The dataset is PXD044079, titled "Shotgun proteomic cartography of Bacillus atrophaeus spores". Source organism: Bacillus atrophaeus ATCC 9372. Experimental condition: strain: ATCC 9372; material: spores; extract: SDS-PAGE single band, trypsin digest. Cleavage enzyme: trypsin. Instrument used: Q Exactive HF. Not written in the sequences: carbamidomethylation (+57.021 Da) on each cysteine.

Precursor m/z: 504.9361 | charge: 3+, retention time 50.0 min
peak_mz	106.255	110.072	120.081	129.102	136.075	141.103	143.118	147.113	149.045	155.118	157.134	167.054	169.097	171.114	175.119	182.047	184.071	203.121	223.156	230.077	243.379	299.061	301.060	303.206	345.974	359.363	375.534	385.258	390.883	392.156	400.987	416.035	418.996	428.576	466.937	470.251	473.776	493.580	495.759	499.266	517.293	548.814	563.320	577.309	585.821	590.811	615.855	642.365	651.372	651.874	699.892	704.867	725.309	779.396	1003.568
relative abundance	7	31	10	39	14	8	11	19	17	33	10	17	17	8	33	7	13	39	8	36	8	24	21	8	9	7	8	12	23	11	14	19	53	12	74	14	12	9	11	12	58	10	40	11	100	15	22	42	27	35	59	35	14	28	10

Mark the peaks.
y1 +R = 175.119, y3 +PI = 385.258, y7^2+ = 473.776, y8^2+ +S = 517.293, y9^2+ +H = 585.821, y9^3+ = 390.883, y10^2+ +I = 642.365, y10^3+ = 428.576, b2 +ND = 230.077, y9-NH3^2+ = 577.309, prec-NH3^3+ = 499.266, immonium H = 110.072, immonium Y = 136.075

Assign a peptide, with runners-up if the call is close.
NDIHSYRELPIR (confidence 99%)